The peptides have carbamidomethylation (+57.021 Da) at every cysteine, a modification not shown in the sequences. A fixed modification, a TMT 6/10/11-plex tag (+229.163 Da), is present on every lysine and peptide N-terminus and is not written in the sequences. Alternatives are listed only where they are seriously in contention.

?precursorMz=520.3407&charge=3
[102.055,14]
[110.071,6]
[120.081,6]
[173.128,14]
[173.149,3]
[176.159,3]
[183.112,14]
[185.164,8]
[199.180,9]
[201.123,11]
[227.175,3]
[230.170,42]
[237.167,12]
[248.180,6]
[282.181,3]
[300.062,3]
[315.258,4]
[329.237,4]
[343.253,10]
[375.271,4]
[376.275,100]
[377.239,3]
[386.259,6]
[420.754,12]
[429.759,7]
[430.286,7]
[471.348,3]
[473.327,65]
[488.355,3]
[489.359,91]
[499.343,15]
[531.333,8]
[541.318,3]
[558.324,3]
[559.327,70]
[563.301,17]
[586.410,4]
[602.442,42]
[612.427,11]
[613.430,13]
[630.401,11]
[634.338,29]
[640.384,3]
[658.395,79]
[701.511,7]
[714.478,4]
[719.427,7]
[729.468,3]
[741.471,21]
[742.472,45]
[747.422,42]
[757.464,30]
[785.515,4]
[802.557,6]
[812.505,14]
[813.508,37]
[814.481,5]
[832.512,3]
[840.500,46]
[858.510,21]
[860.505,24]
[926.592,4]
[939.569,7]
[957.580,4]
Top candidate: LSEVVTVILK
Confidence: confident
Could also be: nothing close
Modifications: only the fixed ones; Theoretical neutral mass: 1558.0111 Da; Mass error: -7.0 ppm; Matched intensity: 59%; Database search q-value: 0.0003; Protein match: Tubulin-specific chaperone D (Tbcd, Q8BYA0); Residues: 439-448; Neutral mass: 1558.000 Da
Annotation: 376.275 [y1], 489.359 [y2], 602.442 [y3], 701.511 [y4], 802.557 [y5], 343.253 [b1], 430.286 [b2], 559.327 [b3], 658.395 [b4], 757.464 [b5], 858.510 [b6], 957.580 [b7], 471.348 [y2-H2O], 541.318 [b3-H2O], 640.384 [b4-H2O], 840.500 [b6-H2O], 939.569 [b7-H2O], 315.258 [a1], 531.333 [a3], 630.401 [a4], 729.468 [a5], 173.128 [internal VT-CO], 183.112 [internal VT-H2O], 199.180 [internal IL-CO], 201.123 [internal VT], 227.175 [internal IL], 102.055 [immonium E], 230.170 [tag ion]

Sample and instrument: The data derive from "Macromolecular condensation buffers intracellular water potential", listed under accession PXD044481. Organism of origin: Mus musculus. Conditions of this sample: material: primary lung fibroblasts; tmt channels: control, hypoosmotic, hyperosmotic, low temperature, high temperature (duplicates) mixed in one run. Proteins were subjected to digestion with trypsin. Measured on Q Exactive (HCD).